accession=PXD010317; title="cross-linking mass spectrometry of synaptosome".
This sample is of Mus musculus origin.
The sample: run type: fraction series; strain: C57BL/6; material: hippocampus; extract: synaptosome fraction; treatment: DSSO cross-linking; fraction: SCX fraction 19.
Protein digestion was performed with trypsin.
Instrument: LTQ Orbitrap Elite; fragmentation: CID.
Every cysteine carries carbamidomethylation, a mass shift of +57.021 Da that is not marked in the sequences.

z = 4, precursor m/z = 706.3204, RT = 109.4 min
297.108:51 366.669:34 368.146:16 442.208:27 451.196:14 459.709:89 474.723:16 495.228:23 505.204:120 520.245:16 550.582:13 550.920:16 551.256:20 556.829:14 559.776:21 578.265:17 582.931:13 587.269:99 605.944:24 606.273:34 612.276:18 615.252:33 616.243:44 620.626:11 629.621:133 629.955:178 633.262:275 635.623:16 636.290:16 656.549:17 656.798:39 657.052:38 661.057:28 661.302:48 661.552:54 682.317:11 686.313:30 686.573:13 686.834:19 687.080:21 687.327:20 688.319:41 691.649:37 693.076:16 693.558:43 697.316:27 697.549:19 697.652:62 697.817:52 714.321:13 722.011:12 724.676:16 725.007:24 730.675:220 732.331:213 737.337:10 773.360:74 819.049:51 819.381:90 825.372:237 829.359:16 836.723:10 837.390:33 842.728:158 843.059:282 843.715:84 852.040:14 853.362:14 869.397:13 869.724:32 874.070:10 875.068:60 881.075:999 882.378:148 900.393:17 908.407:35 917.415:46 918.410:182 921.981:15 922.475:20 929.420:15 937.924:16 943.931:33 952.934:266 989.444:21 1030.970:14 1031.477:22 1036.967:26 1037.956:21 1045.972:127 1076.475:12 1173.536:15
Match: LHGLGPEDEGIYHCAPSAWVQHADY 99%
Mods: only the fixed ones; Elemental formula: C126H176N34O39S; Precursor error: -1.1 ppm; Explained intensity: 72%; Cleavages seen: 12 of 24; Source protein: Immunoglobulin superfamily member 8 (Igsf8, Q8R366); Position in protein: 529-553; Species: Mus musculus; Measured neutral mass: 2821.252 Da; Termini: one end was not made by the enzyme
Assigned peaks:
mz,ion
297.108,y2
368.146,y3
505.204,y4
633.262,y5
732.331,y6
366.669,y6++
918.410,y7
459.709,y7++
989.444,y8
495.228,y8++
1076.475,y9
1173.536,y10
587.269,y10++
937.924,y16++
474.723,b9++
559.776,b11++
825.372,b15++
550.582,b15+++
582.931,b16+++
917.415,b17++
952.934,b18++
635.623,b18+++
1045.972,b19++
697.652,b19+++
730.675,b20+++
773.360,b21+++
819.049,b22+++
842.728,b23+++
881.075,b24+++
615.252,y5-H2O
616.243,y5-NH3
714.321,y6-H2O
900.393,y7-H2O
451.196,y7-NH3++
578.265,y10-H2O++
908.407,b17-H2O++
943.931,b18-H2O++
1036.967,b19-H2O++
442.208,internal PSAW
550.920,b15+++ isotope
551.256,b15+++ 2nd isotope
819.381,b22+++ isotope
843.059,b23+++ isotope